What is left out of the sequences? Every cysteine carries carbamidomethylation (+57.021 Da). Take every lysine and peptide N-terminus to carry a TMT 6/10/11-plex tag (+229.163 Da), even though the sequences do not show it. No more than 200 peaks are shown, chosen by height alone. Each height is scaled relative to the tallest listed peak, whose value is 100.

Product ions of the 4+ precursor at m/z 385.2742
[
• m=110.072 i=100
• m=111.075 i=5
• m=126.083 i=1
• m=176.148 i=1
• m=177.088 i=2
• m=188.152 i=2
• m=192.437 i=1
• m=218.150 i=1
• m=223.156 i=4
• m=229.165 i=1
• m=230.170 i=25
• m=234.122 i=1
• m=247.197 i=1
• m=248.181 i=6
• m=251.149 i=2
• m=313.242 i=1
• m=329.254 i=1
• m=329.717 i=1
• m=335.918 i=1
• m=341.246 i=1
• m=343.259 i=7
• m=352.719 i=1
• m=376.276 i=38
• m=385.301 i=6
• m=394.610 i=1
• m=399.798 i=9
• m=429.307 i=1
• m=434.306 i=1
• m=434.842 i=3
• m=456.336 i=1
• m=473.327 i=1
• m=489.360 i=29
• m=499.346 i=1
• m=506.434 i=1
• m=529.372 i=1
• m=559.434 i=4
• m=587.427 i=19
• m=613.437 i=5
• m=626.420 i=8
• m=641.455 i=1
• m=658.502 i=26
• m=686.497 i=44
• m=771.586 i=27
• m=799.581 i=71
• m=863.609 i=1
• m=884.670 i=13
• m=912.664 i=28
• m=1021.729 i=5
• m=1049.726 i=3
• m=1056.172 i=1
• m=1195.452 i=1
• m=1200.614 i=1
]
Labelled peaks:
- y1, 376.276
- y2, 489.360
- y3, 626.420
- b3, 799.581
- b4, 912.664
- b5, 1049.726
- a3, 771.586
- a4, 884.670
- a5, 1021.729
- int LH-CO, 223.156
- int LH, 251.149
- immonium H, 110.072
- tag ion, 230.170
- immonium H iso1, 111.075
Possible peptides:
* LVKLHIK - confident, 99%
PTMs: only the fixed ones
Calculated mass: 1537.0688 Da
Mass error: -0.7 ppm
Bond coverage: 4 of 6
Observed mass: 1537.068 Da

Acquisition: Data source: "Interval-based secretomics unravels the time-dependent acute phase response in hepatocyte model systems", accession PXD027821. Derived from Homo sapiens. The sample: material: secretome (cell culture supernatant). enzyme=trypsin. Acquired on Q Exactive.